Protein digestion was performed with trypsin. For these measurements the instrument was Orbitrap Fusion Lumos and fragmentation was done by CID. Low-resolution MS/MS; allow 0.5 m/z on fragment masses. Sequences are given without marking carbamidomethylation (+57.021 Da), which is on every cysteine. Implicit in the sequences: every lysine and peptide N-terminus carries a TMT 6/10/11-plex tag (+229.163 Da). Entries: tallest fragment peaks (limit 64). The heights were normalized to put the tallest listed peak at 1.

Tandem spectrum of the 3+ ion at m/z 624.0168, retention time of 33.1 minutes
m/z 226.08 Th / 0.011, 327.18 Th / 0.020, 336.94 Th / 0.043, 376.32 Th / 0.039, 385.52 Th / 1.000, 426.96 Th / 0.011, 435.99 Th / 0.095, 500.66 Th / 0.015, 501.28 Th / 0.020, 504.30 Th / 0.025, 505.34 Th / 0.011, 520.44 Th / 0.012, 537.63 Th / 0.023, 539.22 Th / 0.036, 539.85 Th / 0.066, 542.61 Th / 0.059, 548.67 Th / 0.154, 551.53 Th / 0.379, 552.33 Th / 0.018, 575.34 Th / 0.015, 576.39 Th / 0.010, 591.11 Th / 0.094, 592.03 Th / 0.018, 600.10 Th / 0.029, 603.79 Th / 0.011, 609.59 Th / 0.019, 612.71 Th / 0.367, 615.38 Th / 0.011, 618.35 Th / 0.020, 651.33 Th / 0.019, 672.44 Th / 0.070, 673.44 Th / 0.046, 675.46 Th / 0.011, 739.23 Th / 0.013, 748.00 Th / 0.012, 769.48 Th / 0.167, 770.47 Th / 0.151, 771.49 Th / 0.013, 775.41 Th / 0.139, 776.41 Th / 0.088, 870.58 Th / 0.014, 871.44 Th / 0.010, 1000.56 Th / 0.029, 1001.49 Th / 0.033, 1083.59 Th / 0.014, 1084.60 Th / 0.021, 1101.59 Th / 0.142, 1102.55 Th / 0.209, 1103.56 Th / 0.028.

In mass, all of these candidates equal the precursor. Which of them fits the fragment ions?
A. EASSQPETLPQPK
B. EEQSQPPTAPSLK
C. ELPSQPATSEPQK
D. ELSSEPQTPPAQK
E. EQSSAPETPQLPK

Best fit: D
b and y ions matched: 1 for A, 5 for B, 3 for C, 14 for D and 1 for E.

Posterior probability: 99%
Interpreted peaks: y5^2 at 385.52; b8^2 at 551.53; y9^2 at 612.71; y5 at 769.48; y8^2 at 548.67; b8 at 1101.59; b5 at 775.41; y6^2 at 435.99; b9-18^2 at 591.11; b5 isotope at 776.41; y4 at 672.44; y4^2 at 336.94; y1 at 376.32; b7 at 1000.56; b9^2 at 600.10; y2 at 504.30; b8-17 at 1084.60; y6 at 870.58; y2 isotope at 505.34